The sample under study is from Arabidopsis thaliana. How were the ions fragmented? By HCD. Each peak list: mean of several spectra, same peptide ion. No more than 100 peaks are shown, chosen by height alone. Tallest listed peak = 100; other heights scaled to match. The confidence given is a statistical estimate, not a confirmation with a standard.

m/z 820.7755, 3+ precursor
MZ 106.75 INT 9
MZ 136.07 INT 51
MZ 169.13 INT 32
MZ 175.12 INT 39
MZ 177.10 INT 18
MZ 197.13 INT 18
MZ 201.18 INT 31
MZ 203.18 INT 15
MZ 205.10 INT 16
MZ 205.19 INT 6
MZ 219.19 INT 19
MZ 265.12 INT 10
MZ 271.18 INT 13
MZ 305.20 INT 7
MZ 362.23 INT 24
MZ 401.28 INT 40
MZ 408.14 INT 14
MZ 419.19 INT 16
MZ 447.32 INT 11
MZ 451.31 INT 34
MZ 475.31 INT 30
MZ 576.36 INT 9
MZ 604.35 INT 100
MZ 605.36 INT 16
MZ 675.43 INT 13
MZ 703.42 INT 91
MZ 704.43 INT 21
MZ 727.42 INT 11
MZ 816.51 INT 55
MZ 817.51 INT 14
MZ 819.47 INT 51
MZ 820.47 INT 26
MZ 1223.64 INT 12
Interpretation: [iTRAQ8plex]-GIEVIYEDPVAGADFEK[iTRAQ8plex]
How sure: high, 99%
Formula: C98[13C]14H174N24[15N]2O35
Calculated mass: 2459.3045 Da
Share of listed intensity explained: 65%
Bond coverage: 8 of 16
Species: Arabidopsis thaliana
Ion assignments: 451.31: y1, 727.42: y3, 362.23: b1, 475.31: b2, 604.35: b3, 703.42: b4, 816.51: b5, 1223.64: b8, 447.32: a2, 576.36: a3, 675.43: a4, 169.13: int PV-CO, 197.13: int PV, 408.14: int YED, 136.07: imm Y, 305.20: intact tag, 605.36: b3 iso1, 704.43: b4 iso1, 817.51: b5 iso1